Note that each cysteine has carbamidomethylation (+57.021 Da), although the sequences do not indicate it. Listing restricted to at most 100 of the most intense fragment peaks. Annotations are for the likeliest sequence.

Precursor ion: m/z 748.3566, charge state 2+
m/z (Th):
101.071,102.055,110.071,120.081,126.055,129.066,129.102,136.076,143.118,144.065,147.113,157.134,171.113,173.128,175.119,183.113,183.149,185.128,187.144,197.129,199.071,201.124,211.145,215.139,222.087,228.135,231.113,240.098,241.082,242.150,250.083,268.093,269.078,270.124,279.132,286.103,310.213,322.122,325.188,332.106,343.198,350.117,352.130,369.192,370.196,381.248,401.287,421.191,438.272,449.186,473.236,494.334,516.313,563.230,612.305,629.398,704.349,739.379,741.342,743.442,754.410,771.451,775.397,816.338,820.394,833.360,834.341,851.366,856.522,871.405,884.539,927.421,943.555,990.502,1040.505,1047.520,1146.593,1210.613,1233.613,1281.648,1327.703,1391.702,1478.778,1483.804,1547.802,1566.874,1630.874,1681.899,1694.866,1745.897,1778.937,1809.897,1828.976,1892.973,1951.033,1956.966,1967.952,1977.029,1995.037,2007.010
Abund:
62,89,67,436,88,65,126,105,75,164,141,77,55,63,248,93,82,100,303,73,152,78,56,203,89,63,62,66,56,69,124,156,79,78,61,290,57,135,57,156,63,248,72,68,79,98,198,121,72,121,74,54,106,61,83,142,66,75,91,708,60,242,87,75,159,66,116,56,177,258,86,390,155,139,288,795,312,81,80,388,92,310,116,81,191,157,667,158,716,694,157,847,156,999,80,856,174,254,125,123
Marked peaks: {"175.119": "y1", "820.394": "y7", "990.502": "y9", "1047.520": "y10", "1146.593": "y11", "350.117": "b2", "449.186": "b3", "563.230": "b5", "332.106": "b2-H2O", "322.122": "a2", "421.191": "a3", "120.081": "immonium F"}
Call: [Acetyl]-CFVGGLAWATTDR
Probability correct: 80%
Measured neutral mass: 1494.699 Da

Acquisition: The sample under study is from Nicotiana benthamiana. Experimental condition: material: leaf nuclear fractions and isolated Cajal bodies; extract: fluorescence-activated sorted nuclei and particles, crosslink reversed; method: label-free, Orbitrap Exploris 480, top20 HCD; pooled peak list. The protease used was trypsin. Peaks come from MaxQuant's processed lists, in which most multiply charged fragments are given as 1+.